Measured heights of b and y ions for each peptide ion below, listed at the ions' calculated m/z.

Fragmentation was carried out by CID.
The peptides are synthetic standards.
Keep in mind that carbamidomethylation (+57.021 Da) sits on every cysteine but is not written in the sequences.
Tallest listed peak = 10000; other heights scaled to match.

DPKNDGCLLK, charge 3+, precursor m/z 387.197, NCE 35
147.113: 3203 <y1>
171.095: 111 <b3++>
187.144: 589 <y3++>
213.087: 731 <b2>
228.116: 339 <b4++>
260.197: 4094 <y2>
267.159: 1588 <y4++>
285.630: 1893 <b5++>
295.670: 761 <y5++>
314.140: 5664 <b6++>
341.182: 595 <b3>
353.184: 941 <y6++>
373.281: 10000 <y3>
394.156: 1381 <b7++>
410.205: 302 <y7++>
450.698: 2993 <b8++>
455.225: 620 <b4>
474.253: 3752 <y8++>
507.240: 3484 <b9++>
522.779: 6138 <y9++>
533.312: 5063 <y4>
570.252: 491 <b5>
590.333: 1361 <y5>
627.273: 1164 <b6>
705.360: 120 <y6>
787.304: 632 <b7>
819.403: 45 <y7>
900.388: 646 <b8>

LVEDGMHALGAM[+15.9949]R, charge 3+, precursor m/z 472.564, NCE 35
175.119: 25 <y1>
197.099: 20 <y3++>
213.160: 1370 <b2>
225.610: 14 <y4++>
282.152: 41 <y5++>
322.154: 44 <y2>
342.202: 159 <b3>
386.200: 186 <y7++>
391.679: 76 <b7++>
393.191: 57 <y3>
427.197: 531 <b8++>
450.213: 511 <y4>
451.720: 335 <y8++>
457.229: 168 <b4>
480.231: 368 <y9++>
483.739: 109 <b9++>
512.250: 28 <b10++>
537.745: 1115 <y10++>
547.769: 11 <b11++>
563.297: 174 <y5>
602.266: 10000 <y11++>
621.286: 26 <b12++>
634.334: 189 <y6>
645.291: 37 <b6>
651.800: 1494 <y12++>
771.393: 59 <y7>
782.350: 9 <b7>
853.387: 37 <b8>
902.434: 4 <y8>
959.455: 7 <y9>
966.471: 8 <b9>

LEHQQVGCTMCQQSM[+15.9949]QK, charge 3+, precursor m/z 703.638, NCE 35
243.134: 314 <b2>
255.123: 117 <y4++>
275.171: 1418 <y2>
319.152: 385 <y5++>
368.193: 865 <b6++>
380.193: 742 <b3>
383.182: 939 <y6++>
422.207: 4363 <y3>
463.197: 3833 <y7++>
476.719: 1115 <b8++>
508.251: 964 <b4>
509.239: 9067 <y4>
527.243: 3008 <b9++>
528.717: 2025 <y8++>
579.241: 2715 <y9++>
592.763: 5889 <b10++>
636.310: 2131 <b5>
637.297: 6382 <y5>
659.256: 3108 <y10++>
672.778: 4729 <b11++>
687.767: 7642 <y11++>
735.378: 6260 <b6>
736.808: 4937 <b12++>
737.301: 4670 <y12++>
765.356: 4861 <y6>
792.400: 4260 <b7>
800.837: 8623 <b13++>
801.331: 8623 <y13++>
844.353: 4219 <b14++>
865.360: 624 <y14++>
917.871: 3452 <b15++>
925.387: 10000 <y7>
933.889: 522 <y15++>
952.431: 1313 <b8>
981.900: 4136 <b16++>
998.411: 408 <y16++>
1053.478: 1515 <b9>
1056.427: 2874 <y8>
1157.475: 876 <y9>
1184.519: 1920 <b10>
1317.505: 56 <y10>
1344.549: 389 <b11>
1374.527: 120 <y11>
1472.608: 93 <b12>

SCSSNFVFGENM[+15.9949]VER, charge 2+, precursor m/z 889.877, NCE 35
304.162: 312 <y2>
335.102: 100 <b3>
403.230: 477 <y3>
422.134: 177 <b4>
499.224: 374 <y8++>
536.177: 163 <b5>
550.265: 535 <y4>
622.292: 444 <y10++>
664.308: 2240 <y5>
679.314: 217 <y11++>
683.245: 1193 <b6>
766.346: 1338 <y13++>
782.314: 2322 <b7>
793.351: 1771 <y6>
846.361: 991 <y14++>
850.372: 8188 <y7>
929.382: 1232 <b8>
986.404: 377 <b9>
997.441: 10000 <y8>
1096.509: 4409 <y9>
1115.446: 883 <b10>
1229.489: 437 <b11>
1243.578: 1642 <y10>
1357.620: 569 <y11>
1376.525: 212 <b12>
1444.653: 656 <y12>
1475.593: 410 <b13>
1531.685: 470 <y13>
1604.636: 964 <b14>

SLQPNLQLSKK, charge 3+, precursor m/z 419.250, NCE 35
147.113: 48 <y1>
201.123: 2415 <b2>
238.166: 41 <y4++>
275.208: 13 <y2>
302.195: 30 <y5++>
329.182: 408 <b3>
358.737: 77 <y6++>
362.240: 76 <y3>
464.285: 6509 <y8++>
475.324: 139 <y4>
528.314: 10000 <y9++>
540.278: 46 <b5>
555.319: 102 <b10++>
584.856: 298 <y10++>
603.382: 54 <y5>
653.362: 23 <b6>
716.466: 25 <y6>
781.420: 17 <b7>
830.509: 5 <y7>
927.562: 8 <y8>

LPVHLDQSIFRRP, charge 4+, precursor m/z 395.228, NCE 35
116.071: 2 <y1>
136.589: 2 <y2++>
143.429: 1 <y3+++>
192.452: 1 <y4+++>
211.144: 215 <b2>
214.640: 15 <y3++>
224.139: 110 <b4++>
230.147: 3 <y5+++>
272.172: 9 <y2>
280.681: 38 <b5++>
288.174: 28 <y4++>
301.843: 2 <y7+++>
310.213: 21 <b3>
338.195: 179 <b6++>
340.186: 25 <y8+++>
344.716: 44 <y5++>
388.232: 53 <y6++>
402.224: 14 <b7++>
428.273: 8 <y3>
445.740: 11 <b8++>
447.271: 353 <b4>
488.281: 183 <b12+++>
488.941: 10000 <y12+++>
502.282: 7 <b9++>
509.775: 929 <y8++>
560.355: 11 <b5>
566.317: 1278 <y9++>
575.341: 222 <y4>
634.847: 2109 <y10++>
675.382: 21 <b6>
684.381: 212 <y11++>
688.425: 1 <y5>
775.457: 1 <y6>
803.441: 1 <b7>
890.473: 5 <b8>
903.516: 14 <y7>
1018.543: 1 <y8>

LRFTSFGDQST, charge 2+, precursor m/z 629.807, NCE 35
207.098: 228 <y2>
270.192: 440 <b2>
303.174: 94 <b5++>
335.156: 197 <y3>
405.219: 202 <b7++>
417.261: 370 <b3>
450.183: 196 <y4>
462.732: 476 <b8++>
507.205: 401 <y5>
518.309: 1281 <b4>
526.762: 1239 <b9++>
570.278: 10000 <b10++>
573.265: 822 <y10++>
605.341: 1346 <b5>
654.273: 688 <y6>
741.305: 701 <y7>
752.409: 1857 <b6>
809.430: 484 <b7>
842.353: 241 <y8>
924.457: 1252 <b8>
989.421: 737 <y9>
1052.516: 1573 <b9>
1139.548: 261 <b10>
1145.522: 28 <y10>

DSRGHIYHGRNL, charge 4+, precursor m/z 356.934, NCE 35
132.102: 306 <y1>
180.087: 137 <b3++>
185.087: 78 <b5+++>
201.627: 20 <y3++>
203.066: 93 <b2>
230.137: 151 <y4++>
246.145: 215 <y2>
253.801: 749 <y6+++>
277.128: 3762 <b5++>
277.137: 3762 <b7+++>
291.496: 557 <y7+++>
298.667: 2993 <y5++>
322.823: 8721 <b8+++>
333.670: 1310 <b6++>
337.182: 1879 <y8+++>
341.830: 4690 <b9+++>
356.190: 11 <y9+++>
359.167: 21 <b3>
380.198: 2927 <y6++>
393.864: 2864 <b10+++>
402.246: 523 <y3>
408.223: 1731 <y10+++>
415.201: 1069 <b7++>
416.189: 488 <b4>
431.878: 10000 <b11+++>
436.741: 8335 <y7++>
437.234: 8335 <y11+++>
459.267: 6851 <y4>
483.731: 856 <b8++>
505.270: 292 <y8++>
512.241: 15 <b9++>
533.781: 338 <y9++>
553.248: 1188 <b5>
596.326: 747 <y5>
647.313: 166 <b11++>
666.332: 329 <b6>
759.390: 126 <y6>
829.395: 62 <b7>

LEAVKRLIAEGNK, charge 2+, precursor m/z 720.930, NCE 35
243.134: 1322 <b2>
261.156: 477 <y2>
314.171: 1724 <b3>
316.174: 64 <y6++>
318.177: 3335 <y3>
405.763: 124 <b7++>
413.239: 590 <b4>
447.220: 1864 <y4>
450.767: 105 <y8++>
462.305: 199 <b8++>
497.824: 334 <b9++>
514.814: 672 <y9++>
518.257: 5674 <y5>
541.334: 262 <b5>
562.345: 1453 <b10++>
564.348: 1156 <y10++>
590.856: 1121 <b11++>
599.867: 10000 <y11++>
631.341: 1400 <y6>
647.878: 8896 <b12++>
664.388: 2111 <y12++>
697.436: 1932 <b6>
744.425: 1104 <y7>
810.520: 2157 <b7>
900.526: 2847 <y8>
923.604: 9526 <b8>
994.641: 5811 <b9>
1028.621: 2472 <y9>
1123.683: 9380 <b10>
1127.690: 643 <y10>
1180.705: 2189 <b11>
1198.727: 1078 <y11>
1294.748: 1271 <b12>
1327.769: 23 <y12>

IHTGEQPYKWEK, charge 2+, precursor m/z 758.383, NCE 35
251.150: 5288 <b2>
276.155: 562 <y2>
352.198: 1470 <b3>
382.190: 38 <b7++>
409.219: 181 <b4>
462.235: 3115 <y3>
489.756: 35 <y7++>
527.769: 89 <b9++>
538.262: 1405 <b5>
554.277: 151 <y8++>
582.788: 64 <y9++>
590.330: 1135 <y4>
620.809: 396 <b10++>
633.312: 1910 <y10++>
666.321: 3730 <b6>
685.330: 5176 <b11++>
701.841: 7061 <y11++>
753.393: 12 <y5>
763.373: 58 <b7>
850.446: 5591 <y6>
926.437: 1333 <b8>
978.504: 1049 <y7>
1054.532: 2686 <b9>
1107.547: 654 <y8>
1164.568: 5151 <y9>
1240.611: 655 <b10>
1265.616: 10000 <y10>
1369.654: 1263 <b11>
1402.675: 35 <y11>

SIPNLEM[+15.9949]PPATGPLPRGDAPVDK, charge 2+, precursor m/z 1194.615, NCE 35
361.208: 8 <y3>
412.219: 18 <b4>
458.261: 400 <y4>
525.303: 44 <b5>
529.298: 1438 <y5>
654.346: 125 <b6>
697.375: 43 <y14++>
701.346: 157 <y7>
745.902: 60 <y15++>
794.428: 320 <y16++>
801.381: 382 <b7>
844.445: 21 <b16++>
857.448: 60 <y8>
867.946: 460 <y17++>
872.956: 43 <b17++>
898.434: 62 <b8>
930.470: 50 <b18++>
932.467: 305 <y18++>
954.500: 891 <y9>
965.988: 111 <b19++>
995.487: 55 <b9>
1014.515: 54 <b20++>
1064.049: 453 <b21++>
1066.524: 300 <b10>
1067.584: 82 <y10>
1094.557: 10000 <y21++>
1121.562: 1040 <b22++>
1151.099: 236 <y22++>
1164.637: 571 <y11>
1221.659: 1118 <y12>
1224.593: 83 <b12>
1321.646: 13 <b13>
1322.706: 640 <y13>
1393.743: 227 <y14>
1434.730: 252 <b14>
1490.796: 423 <y15>
1531.782: 82 <b15>
1587.849: 4521 <y16>
1687.884: 192 <b16>
1734.884: 674 <y17>
1744.905: 64 <b17>
1859.932: 1808 <b18>
1863.927: 223 <y18>
1930.969: 605 <b19>
1977.011: 14 <y19>

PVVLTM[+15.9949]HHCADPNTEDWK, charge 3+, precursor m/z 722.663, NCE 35
289.134: 273 <y4++>
296.197: 862 <b3>
333.192: 2964 <y2>
409.281: 811 <b4>
445.206: 849 <y7++>
448.219: 633 <y3>
466.245: 577 <b8++>
510.329: 581 <b5>
538.238: 487 <y9++>
546.260: 723 <b9++>
577.262: 710 <y4>
581.778: 826 <b10++>
618.253: 836 <y10++>
639.292: 6104 <b11++>
657.364: 4045 <b6>
678.309: 1731 <y5>
686.783: 1918 <y11++>
755.312: 783 <y12++>
792.352: 368 <y6>
794.423: 591 <b7>
795.364: 492 <b14++>
828.830: 859 <y13++>
859.885: 685 <b15++>
879.354: 3262 <y14++>
889.405: 7100 <y7>
917.398: 8618 <b16++>
931.482: 910 <b8>
935.896: 3816 <y15++>
985.430: 10000 <y16++>
1004.432: 745 <y8>
1010.438: 389 <b17++>
1034.964: 535 <y17++>
1075.469: 642 <y9>
1091.512: 217 <b9>
1162.550: 159 <b10>
1235.500: 591 <y10>
1277.577: 619 <b11>
1372.559: 140 <y11>
1374.629: 14 <b12>

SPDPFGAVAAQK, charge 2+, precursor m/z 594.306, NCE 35
185.092: 635 <b2>
275.171: 247 <y2>
294.179: 2 <y6++>
300.119: 3784 <b3>
346.208: 734 <y3>
396.224: 443 <y8++>
397.172: 209 <b4>
417.246: 1849 <y4>
444.751: 3137 <y9++>
502.264: 3938 <y10++>
516.314: 1776 <y5>
544.240: 688 <b5>
550.790: 1680 <y11++>
587.351: 1151 <y6>
601.262: 79 <b6>
644.373: 3157 <y7>
672.299: 503 <b7>
771.367: 862 <b8>
791.441: 1361 <y8>
842.404: 582 <b9>
888.494: 10000 <y9>
913.441: 345 <b10>
1003.521: 2021 <y10>
1041.500: 569 <b11>
1100.573: 17 <y11>

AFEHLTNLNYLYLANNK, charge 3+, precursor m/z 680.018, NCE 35
219.113: 286 <b2>
223.622: 20 <y4++>
243.111: 152 <b4++>
261.156: 191 <y2>
299.653: 35 <b5++>
348.155: 127 <b3>
361.695: 341 <y6++>
375.199: 3171 <y3>
418.237: 524 <y7++>
446.236: 4060 <y4>
463.740: 144 <b8++>
485.214: 87 <b4>
499.769: 467 <y8++>
520.762: 1109 <b9++>
556.790: 362 <y9++>
559.320: 5098 <y5>
598.298: 222 <b5>
602.293: 6475 <b10++>
613.332: 28 <y10++>
658.835: 7471 <b11++>
670.354: 748 <y11++>
699.346: 152 <b6>
722.383: 10000 <y6>
740.367: 3850 <b12++>
777.420: 219 <y13++>
796.909: 2383 <b13++>
813.389: 322 <b7>
832.428: 3772 <b14++>
835.467: 3044 <y7>
845.949: 1087 <y14++>
889.449: 1033 <b15++>
910.471: 72 <y15++>
926.473: 630 <b8>
946.471: 1050 <b16++>
984.005: 19 <y16++>
998.531: 730 <y8>
1040.516: 896 <b9>
1112.573: 267 <y9>
1203.579: 502 <b10>
1316.663: 250 <b11>
1479.727: 97 <b12>